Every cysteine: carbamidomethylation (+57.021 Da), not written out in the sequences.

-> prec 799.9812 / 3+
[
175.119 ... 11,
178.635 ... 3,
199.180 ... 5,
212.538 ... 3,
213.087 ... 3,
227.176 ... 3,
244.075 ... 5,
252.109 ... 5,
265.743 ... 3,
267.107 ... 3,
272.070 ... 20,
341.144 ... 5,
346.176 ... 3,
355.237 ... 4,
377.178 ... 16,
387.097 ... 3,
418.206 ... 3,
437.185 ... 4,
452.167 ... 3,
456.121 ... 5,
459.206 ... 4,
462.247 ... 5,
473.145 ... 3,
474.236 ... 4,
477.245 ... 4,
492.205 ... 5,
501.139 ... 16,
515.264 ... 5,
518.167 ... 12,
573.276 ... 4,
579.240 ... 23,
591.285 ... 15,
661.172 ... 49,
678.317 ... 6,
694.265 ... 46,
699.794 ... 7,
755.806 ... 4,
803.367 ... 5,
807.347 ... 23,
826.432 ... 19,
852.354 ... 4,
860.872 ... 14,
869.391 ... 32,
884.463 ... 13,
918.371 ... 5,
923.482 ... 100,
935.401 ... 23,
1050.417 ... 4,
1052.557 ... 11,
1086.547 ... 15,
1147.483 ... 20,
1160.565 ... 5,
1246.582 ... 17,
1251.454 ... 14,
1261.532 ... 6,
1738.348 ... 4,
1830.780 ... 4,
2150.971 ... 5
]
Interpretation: [Gln->pyro-Glu]-QCDNCPLEHNPDQLDSDSDR (99%)
PTMs: cyclisation to pyroglutamate on the N-terminus
Calculated monoisotopic mass: 2396.9234 Da
Cleavages seen: 14 of 19
Protein match: Thrombospondin-1 (THBS1, P07996)
Species: Homo sapiens
Observed mass: 2396.922 Da
Peak identities:
y1 175.12
internal-PD 213.09
a2 244.08
internal-HN 252.11
internal-EH 267.11
b2 272.07
internal-PDQ 341.14
y3 377.18
b3 387.10
y8-H2O++ 459.21
a4 473.15
internal-PLEH 477.25
y4 492.21
b4 501.14
y5 579.24
internal-PLEHN 591.29
b5 661.17
y6 694.27
y12++ 699.79
y13-NH3++ 755.81
y7 807.35
y15-NH3++ 860.87
y15++ 869.39
y8-NH3 918.37
y8 935.40
y10 1147.48
b10 1251.45
y11 1261.53

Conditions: The sample comes from Homo sapiens. Exosomes secreted by four epithelial ovarian cancer cell lines (OVCAR3, OVCAR433, OVCAR5, SKOV3) were profiled by shotgun proteomics to achieve deep coverage. The exosome proteomes were compared with public exosome data and the NCI 60 cell line proteome; each cell line was sampled at different passages with duplicate injections. Sample details: strain: OVCAR433; material: exosomes from cell culture; health: epithelial ovarian cancer; method: Q Exactive LC-MS/MS. MS2 fragmentation method: HCD.